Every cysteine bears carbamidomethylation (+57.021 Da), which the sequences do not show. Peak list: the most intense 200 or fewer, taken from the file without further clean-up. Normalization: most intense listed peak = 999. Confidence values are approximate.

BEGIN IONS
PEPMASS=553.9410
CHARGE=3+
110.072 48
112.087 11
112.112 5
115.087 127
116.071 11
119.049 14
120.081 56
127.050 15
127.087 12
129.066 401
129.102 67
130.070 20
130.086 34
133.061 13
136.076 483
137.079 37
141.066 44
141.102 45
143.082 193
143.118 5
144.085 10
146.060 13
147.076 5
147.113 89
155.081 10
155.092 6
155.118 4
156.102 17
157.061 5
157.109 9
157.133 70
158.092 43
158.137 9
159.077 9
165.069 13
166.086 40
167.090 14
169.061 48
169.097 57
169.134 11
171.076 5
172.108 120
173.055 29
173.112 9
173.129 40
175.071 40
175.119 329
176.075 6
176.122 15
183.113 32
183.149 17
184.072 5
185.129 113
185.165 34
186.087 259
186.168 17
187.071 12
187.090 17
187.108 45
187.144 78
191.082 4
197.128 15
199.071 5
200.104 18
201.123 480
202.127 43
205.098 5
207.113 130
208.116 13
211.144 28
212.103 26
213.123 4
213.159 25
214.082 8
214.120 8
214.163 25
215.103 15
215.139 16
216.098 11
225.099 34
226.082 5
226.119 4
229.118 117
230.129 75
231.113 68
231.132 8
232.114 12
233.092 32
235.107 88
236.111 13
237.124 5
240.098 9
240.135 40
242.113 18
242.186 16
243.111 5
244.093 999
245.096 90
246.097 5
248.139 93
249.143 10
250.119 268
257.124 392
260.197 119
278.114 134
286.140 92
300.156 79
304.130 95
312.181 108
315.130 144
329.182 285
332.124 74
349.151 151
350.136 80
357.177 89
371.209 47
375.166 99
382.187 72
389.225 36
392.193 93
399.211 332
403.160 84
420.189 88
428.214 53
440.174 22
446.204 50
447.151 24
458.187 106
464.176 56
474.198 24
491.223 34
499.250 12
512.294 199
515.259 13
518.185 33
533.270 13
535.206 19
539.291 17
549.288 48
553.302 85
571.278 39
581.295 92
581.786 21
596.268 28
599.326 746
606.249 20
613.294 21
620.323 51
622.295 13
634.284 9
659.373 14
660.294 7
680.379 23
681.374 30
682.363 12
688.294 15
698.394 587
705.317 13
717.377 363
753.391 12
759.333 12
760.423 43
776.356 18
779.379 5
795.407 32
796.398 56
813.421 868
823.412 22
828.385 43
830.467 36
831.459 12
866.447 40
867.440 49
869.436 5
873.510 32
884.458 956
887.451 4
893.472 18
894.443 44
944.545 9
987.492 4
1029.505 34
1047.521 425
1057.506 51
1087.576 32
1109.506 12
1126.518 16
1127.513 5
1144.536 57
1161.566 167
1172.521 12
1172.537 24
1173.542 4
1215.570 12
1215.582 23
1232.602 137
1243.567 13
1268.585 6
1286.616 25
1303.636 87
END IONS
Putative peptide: AGDIAANYADVSLSHR - 99%
Mods: none
Elemental formula: C70H110N22O25
Calculated monoisotopic mass: 1658.8012 Da
Precursor error: -0.0 ppm
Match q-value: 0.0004
Neutral mass: 1658.801 Da
Annotation:
mz,ion
110.07,H immonium
112.09,R-NH3 immonium
115.09,int(AA-CO)
129.07,b2
130.07,b2 isotope
136.08,Y immonium
137.08,Y immonium isotope
143.08,int(AA)
144.09,int(AA) isotope
157.11,y1-H2O
157.13,int(IA-CO)
158.09,y1-NH3
158.14,int(IA-CO) isotope
159.08,int(AD-CO)
169.10,int(VS-H2O)
173.06,int(GD)
173.13,int(SL-CO)
175.12,y1
176.12,y1 isotope
183.11,int(SL-H2O)
185.13,int(IA)
186.09,int(AN)
187.07,int(AD)
187.09,int(AN) isotope
187.11,int(VS)
201.12,int(SL)
202.13,int(SL) isotope
207.11,int(YA-CO)
208.12,int(YA-CO) isotope
215.10,int(DV)
216.10,a3
225.10,int(SH)
226.08,b3-H2O
229.12,int(DI)
235.11,int(YA)
236.11,int(YA) isotope
244.09,b3
245.10,b3 isotope
246.10,b3 2nd isotope
248.14,y4-NH3++
250.12,int(NY-CO)
257.12,int(AAN)
278.11,int(NY)
286.14,int(GDI)
300.16,int(DIA)
312.18,y2
329.18,a4
349.15,int(ANY)
350.14,int(YAD)
357.18,b4
382.19,y3-NH3
399.21,y3
420.19,int(AANY)
428.21,b5
464.18,int(NYAD)
499.25,b6
512.29,y4
515.26,y9-H2O++
596.27,b7-NH3
599.33,y5
613.29,b7
680.38,y6-H2O
681.37,y6-NH3
698.39,y6
759.33,b8-NH3
776.36,b8
795.41,y7-H2O
796.40,y7-NH3
813.42,y7
866.45,y8-H2O
867.44,y8-NH3
884.46,y8
1029.51,y9-H2O
1047.52,y9
1144.54,y10-NH3
1161.57,y10
1215.57,y11-NH3
1232.60,y11
1286.62,y12-NH3
1303.64,y12

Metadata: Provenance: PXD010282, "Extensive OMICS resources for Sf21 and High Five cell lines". The study covers Spodoptera frugiperda and Trichoplusia ni. Recorded for this sample: strain: Sf21; material: cells; extract: tryptic peptides, high pH reversed-phase prefractionated; method: MaxQuant Andromeda peak list, HCD FTMS. The peptides result from digestion with trypsin. The peak lists were processed by MaxQuant, which moves fragments of known charge to their 1+ m/z.